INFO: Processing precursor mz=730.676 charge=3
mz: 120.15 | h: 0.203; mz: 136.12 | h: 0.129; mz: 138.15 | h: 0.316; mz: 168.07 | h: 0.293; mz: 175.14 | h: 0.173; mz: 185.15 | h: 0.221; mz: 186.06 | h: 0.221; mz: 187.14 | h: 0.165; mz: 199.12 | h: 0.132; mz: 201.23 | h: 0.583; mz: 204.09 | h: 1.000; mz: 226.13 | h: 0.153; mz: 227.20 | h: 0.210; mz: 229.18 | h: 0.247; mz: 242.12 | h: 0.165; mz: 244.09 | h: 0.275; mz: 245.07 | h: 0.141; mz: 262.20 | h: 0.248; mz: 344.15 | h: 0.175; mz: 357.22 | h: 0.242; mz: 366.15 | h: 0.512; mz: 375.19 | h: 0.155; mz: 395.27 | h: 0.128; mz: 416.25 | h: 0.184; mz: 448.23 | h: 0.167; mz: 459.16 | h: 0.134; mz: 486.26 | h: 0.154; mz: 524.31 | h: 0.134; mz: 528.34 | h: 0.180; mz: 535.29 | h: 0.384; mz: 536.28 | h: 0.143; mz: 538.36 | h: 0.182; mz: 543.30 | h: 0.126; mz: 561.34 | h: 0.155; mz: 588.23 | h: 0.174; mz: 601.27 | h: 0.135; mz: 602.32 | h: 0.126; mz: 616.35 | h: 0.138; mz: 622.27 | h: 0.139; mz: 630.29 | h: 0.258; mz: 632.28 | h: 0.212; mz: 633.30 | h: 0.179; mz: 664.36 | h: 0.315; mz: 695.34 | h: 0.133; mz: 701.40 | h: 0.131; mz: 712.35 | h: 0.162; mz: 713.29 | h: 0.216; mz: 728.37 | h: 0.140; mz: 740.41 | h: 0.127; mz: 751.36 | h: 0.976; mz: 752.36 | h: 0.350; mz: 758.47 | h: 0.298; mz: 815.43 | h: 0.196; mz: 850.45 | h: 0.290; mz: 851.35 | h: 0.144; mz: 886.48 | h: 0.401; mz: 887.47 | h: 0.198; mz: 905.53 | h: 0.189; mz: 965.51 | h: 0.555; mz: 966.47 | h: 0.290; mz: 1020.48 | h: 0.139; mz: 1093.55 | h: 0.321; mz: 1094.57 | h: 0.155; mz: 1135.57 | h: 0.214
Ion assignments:
- 175.14: y1 +R
- 448.23: y3 +SW
- 535.29: y4 +S
- 664.36: y5 +E
- 751.36: y6 +S
- 850.45: y7 +V
- 965.51: y8 +D
- 1093.55: y9 +Q
- 622.27: b5
- 395.27: b4-H3PO4
- 524.31: b5-H3PO4
- 758.47: b7-H3PO4
- 815.43: b8-H3PO4
- 886.48: b9-H3PO4
- 185.15: a2
- 120.15: imm F
- 536.28: y4+i
- 752.36: y6+i
- 851.35: y7+i
- 887.47: b9-H3PO4+i
- 966.47: y8+i
- 1094.57: y9+i
Best candidate: VLS(ph)IESFGALQDVSESSWR
Confidence in the match: 80%
Alternatives: VLSIES(ph)FGALQDVSESSWR (confidence 15%)
Too few site-determining ions to place the modification firmly.
Protein: Kinase non-catalytic C-lobe domain-containing protein 1 (KNDC1, Q76NI1); Protein positions: 198-216

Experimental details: The biological material was derived from Homo sapiens. Tissue sections lysed in Rapigest (FFPE after xylene/ethanol deparaffinisation, 90°C), reduced, alkylated, trypsin digested, spiked with SIL peptides, C18 desalted and Fe-NTA enriched on AssayMAP Bravo; PRM on Orbitrap Fusion Lumos. MS/MS acquired on Orbitrap Fusion Lumos. Expect fragment mass errors of up to 0.5 m/z.